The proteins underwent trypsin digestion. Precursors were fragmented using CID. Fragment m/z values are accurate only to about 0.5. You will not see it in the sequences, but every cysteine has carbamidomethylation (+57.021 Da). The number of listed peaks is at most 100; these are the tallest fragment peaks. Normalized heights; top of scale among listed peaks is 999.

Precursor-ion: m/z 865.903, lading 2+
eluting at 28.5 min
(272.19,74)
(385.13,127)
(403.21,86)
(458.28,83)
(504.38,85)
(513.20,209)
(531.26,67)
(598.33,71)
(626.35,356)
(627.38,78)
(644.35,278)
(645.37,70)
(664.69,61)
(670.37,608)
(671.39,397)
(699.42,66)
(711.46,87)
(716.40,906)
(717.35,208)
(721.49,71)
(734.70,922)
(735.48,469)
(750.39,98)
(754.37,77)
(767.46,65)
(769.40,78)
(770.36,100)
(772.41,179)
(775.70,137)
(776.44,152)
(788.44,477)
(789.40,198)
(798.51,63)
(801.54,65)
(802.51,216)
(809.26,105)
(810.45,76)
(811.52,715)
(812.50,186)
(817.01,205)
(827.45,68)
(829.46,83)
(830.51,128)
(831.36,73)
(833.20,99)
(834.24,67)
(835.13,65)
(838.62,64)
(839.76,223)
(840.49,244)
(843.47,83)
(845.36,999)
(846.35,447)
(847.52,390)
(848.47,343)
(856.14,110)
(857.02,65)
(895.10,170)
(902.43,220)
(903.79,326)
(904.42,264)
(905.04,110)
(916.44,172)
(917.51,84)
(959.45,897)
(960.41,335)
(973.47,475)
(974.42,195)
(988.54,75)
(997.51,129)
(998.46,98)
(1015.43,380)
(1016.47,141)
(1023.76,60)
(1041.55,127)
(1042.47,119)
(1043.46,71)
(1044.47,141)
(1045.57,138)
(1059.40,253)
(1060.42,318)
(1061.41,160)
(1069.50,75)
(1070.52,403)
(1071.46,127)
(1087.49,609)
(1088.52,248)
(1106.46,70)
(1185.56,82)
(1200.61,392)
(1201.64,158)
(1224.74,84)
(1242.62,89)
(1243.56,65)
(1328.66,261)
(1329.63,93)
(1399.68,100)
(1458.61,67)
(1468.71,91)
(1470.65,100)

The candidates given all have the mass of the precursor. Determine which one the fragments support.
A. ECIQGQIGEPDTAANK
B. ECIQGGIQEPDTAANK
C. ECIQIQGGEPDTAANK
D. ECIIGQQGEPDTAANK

Answer: C

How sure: 99%
Matched peaks:
  272.19 b_2-H2O+
  385.13 b_3-H2O+
  403.21 b_3+ or y_4+
  504.38 y_5+
  513.20 b_4-H2O+
  531.26 b_4+
  626.35 b_5-H2O+
  644.35 b_5+
  645.37 b_5+ isotope
  699.42 y_7-NH3+
  716.40 y_7+
  717.35 y_7+ isotope
  721.49 y_14++
  754.37 b_6-H2O+
  772.41 b_6+
  827.45 y_8-H2O+
  829.46 b_7+
  845.36 y_8+
  846.35 y_8+ isotope
  902.43 y_9+
  959.45 y_10+
  960.41 y_10+ isotope
  997.51 b_9-H2O+
  1015.43 b_9+
  1016.47 b_9+ isotope
  1069.50 y_11-H2O+
  1070.52 y_11-NH3+
  1071.46 y_11-NH3+ isotope
  1087.49 y_11+
  1088.52 y_11+ isotope
  1200.61 y_12+
  1201.64 y_12+ isotope
  1328.66 y_13+
  1329.63 y_13+ isotope
  1399.68 b_13+
  1470.65 b_14+